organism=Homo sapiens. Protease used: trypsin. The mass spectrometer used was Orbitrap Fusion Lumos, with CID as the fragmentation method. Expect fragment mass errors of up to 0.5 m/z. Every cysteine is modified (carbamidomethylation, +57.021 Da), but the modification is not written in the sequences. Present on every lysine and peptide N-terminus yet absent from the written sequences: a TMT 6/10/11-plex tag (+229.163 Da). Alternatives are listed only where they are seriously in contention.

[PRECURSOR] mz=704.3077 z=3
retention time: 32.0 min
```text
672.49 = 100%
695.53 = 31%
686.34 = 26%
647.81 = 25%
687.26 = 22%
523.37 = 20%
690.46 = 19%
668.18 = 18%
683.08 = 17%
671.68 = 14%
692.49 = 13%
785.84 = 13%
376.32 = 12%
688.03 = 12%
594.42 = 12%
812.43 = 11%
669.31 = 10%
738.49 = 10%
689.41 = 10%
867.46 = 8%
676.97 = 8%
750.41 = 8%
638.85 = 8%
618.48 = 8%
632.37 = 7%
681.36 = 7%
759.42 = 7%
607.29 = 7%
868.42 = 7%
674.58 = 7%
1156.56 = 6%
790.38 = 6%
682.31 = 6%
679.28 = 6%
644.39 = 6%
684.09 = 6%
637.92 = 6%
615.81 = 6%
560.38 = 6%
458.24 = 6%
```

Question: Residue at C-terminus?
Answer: Residue: lysine (K).

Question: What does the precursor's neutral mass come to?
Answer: 2109.901 Da. Working: subtract the proton mass 1.00728 from the m/z, then multiply by 3.

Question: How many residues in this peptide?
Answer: 14 residues in total.

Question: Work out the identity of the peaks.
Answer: [(376.32, "y1"), (523.37, "y2"), (560.38, "b3"), (594.42, "y3"), (607.29, "b8++"), (681.36, "y4"), (689.41, "b4-H2O"), (690.46, "b4-NH3"), (738.49, "y5"), (750.41, "b11-H2O++"), (759.42, "b11++"), (785.84, "b12-H2O++"), (867.46, "b5"), (1156.56, "b7")]

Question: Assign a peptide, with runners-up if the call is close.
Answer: SQDFCCEGCGSAM(ox)K
Posterior probability: 99%

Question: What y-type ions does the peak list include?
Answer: y1, y2, y3, y4 and y5.